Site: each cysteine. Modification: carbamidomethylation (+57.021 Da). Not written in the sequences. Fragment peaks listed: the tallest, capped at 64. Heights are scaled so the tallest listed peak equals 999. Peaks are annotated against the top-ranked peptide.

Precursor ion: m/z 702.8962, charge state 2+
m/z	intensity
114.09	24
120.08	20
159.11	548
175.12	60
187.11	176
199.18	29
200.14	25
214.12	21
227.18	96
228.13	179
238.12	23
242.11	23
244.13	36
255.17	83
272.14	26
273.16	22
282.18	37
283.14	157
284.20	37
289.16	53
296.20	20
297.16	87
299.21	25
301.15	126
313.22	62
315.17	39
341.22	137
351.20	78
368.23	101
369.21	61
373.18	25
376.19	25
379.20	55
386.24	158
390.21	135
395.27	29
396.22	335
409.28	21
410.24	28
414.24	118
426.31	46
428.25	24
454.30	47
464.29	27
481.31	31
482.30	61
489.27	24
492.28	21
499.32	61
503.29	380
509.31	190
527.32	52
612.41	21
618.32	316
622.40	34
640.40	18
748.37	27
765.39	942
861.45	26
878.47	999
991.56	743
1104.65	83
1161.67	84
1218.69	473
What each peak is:
175.12 → y1 +R
289.16 → y2 +N
390.21 → y3 +T
503.29 → y4 +I
618.32 → y5 +D
765.39 → y6 +F
878.47 → y7 +L
991.56 → y8 +L
1104.65 → y9 +L
1161.67 → y10 +G
1218.69 → y11 +G
187.11 → b2 +SV
244.13 → b3 +G
301.15 → b4 +G
414.24 → b5 +L
527.32 → b6 +L
640.40 → b7 +L
272.14 → y2-NH3
373.18 → y3-NH3
748.37 → y6-NH3
861.45 → y7-NH3
283.14 → b4-H2O
396.22 → b5-H2O
509.31 → b6-H2O
622.40 → b7-H2O
159.11 → a2
273.16 → a4
386.24 → a5
499.32 → a6
612.41 → a7
199.18 → internal LL-CO
214.12 → internal VGG
227.18 → internal LL
228.13 → internal GGL
284.20 → internal GLL
341.22 → internal GGLL
376.19 → internal LFD
489.27 → internal LLFD
120.08 → immonium F
Ranking:
* SVGGLLLFDITNR, very high, 99%
Formula: C63H105N17O19 | Matched intensity: 87% | Protein match: Ras-related protein Rab-39B (RAB39B, Q96DA2) | Protein positions: 82-94 | Order not fixed by the main ion series: S1-V2

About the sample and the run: Biological source: Homo sapiens. Fragmented by HCD.